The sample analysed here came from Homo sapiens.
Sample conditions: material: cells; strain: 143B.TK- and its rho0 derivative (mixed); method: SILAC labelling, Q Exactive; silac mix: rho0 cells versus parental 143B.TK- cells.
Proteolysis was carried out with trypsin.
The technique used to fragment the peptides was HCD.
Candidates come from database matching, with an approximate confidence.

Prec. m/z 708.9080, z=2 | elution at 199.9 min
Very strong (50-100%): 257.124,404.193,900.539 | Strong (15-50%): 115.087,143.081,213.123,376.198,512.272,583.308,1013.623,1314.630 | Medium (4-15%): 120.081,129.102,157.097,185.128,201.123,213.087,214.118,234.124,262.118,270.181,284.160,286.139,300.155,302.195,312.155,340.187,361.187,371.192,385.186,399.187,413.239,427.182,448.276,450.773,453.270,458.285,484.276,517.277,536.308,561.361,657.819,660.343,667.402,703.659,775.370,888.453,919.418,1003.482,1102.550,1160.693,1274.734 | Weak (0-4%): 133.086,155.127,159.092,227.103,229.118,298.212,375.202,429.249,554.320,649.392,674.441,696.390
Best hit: (carb)-VNFLPEIITLSK
Chance of being right: 0.99
Alternative assignments: none close
Elemental formula: C66H109N15O19; Matched intensity: 57%; Backbone bonds with an ion: 7 of 11; Protein's organism: Homo sapiens; Neutral mass: 1415.801 Da; Order not shown by the fragments: P5-E6, T9-K12
Fragment ions: 115.087 [a(1)], 120.081 [immonium F], 129.102 [y(1)-H2O], 143.081 [b(1)], 201.123 [internal LS], 227.103 [internal PE], 234.124 [internal NF-CO], 257.124 [b(2)], 262.118 [internal NF], 340.187 [internal LPE], 375.202 [internal NFL], 376.198 [a(3)], 404.193 [b(3)], 448.276 [y(4)], 450.773 [y(8)(2+)], 453.270 [internal LPEI], 517.277 [b(4)], 554.320 [internal PEIIT], 561.361 [y(5)], 667.402 [internal PEIITL], 674.441 [y(6)], 900.539 [y(8)], 1013.623 [y(9)], 1160.693 [y(10)], 1274.734 [y(11)]